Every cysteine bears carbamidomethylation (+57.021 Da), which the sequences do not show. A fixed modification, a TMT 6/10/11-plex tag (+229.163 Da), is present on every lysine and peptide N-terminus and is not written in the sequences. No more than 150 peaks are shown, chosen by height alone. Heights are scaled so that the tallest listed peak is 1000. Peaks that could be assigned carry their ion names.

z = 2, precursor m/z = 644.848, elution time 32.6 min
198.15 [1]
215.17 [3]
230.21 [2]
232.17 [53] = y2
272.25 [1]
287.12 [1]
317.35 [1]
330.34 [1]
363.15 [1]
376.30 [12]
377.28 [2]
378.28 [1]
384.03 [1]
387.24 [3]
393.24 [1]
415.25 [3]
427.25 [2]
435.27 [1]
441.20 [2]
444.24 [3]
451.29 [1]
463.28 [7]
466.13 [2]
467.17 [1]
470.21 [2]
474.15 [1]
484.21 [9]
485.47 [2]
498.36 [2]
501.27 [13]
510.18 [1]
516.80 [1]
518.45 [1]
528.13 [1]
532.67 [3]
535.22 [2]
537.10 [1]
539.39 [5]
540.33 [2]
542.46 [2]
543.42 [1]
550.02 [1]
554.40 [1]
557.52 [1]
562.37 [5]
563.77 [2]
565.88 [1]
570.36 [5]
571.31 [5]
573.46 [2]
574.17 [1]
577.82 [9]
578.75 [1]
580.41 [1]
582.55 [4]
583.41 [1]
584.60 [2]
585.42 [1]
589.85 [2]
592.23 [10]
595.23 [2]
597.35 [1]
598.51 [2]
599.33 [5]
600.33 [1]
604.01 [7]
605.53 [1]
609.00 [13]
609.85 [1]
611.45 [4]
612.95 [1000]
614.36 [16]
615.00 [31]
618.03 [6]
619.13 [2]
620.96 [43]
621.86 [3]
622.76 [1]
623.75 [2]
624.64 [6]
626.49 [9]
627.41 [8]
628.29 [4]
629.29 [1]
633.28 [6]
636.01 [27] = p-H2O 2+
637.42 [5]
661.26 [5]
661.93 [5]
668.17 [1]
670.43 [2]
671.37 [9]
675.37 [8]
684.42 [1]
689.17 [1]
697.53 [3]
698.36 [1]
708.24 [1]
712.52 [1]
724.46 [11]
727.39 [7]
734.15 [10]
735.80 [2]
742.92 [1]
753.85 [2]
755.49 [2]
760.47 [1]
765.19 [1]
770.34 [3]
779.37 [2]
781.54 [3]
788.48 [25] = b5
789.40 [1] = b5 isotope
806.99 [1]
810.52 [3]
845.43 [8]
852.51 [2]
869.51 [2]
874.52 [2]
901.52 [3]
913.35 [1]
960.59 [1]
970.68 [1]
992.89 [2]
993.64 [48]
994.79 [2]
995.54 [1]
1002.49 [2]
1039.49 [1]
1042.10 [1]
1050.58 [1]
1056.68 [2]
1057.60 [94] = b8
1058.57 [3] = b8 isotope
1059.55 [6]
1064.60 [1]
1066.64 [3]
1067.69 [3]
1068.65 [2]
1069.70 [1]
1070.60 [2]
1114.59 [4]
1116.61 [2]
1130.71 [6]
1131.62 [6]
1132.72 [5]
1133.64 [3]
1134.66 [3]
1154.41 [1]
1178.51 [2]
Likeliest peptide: GQM[Oxidation]LIGPDGR
ID confidence: very likely
Elemental formula: C51[13C]4H94N15[15N]O17S; Calculated mass: 1287.6808 Da; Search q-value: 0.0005; Neutral mass: 1287.681 Da; Order not shown by the fragments: G1-I5, G6-D8, G9-R10

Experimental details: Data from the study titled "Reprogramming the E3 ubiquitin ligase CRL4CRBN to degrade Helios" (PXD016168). The sample was taken from Homo sapiens. Recorded for this sample: run type: fraction series; strain: Jurkat; material: cells; health: T-cell acute lymphoblastic leukemia cell line; time: 4 hours; tmt channels: vehicle (DMSO) x3, ALV1 1 µM, ALV2 1 µM; fraction: 24. Enzyme: trypsin. Instrument: Orbitrap Fusion Lumos; fragmentation: CID. MS2 resolution: low (0.5 m/z tolerance).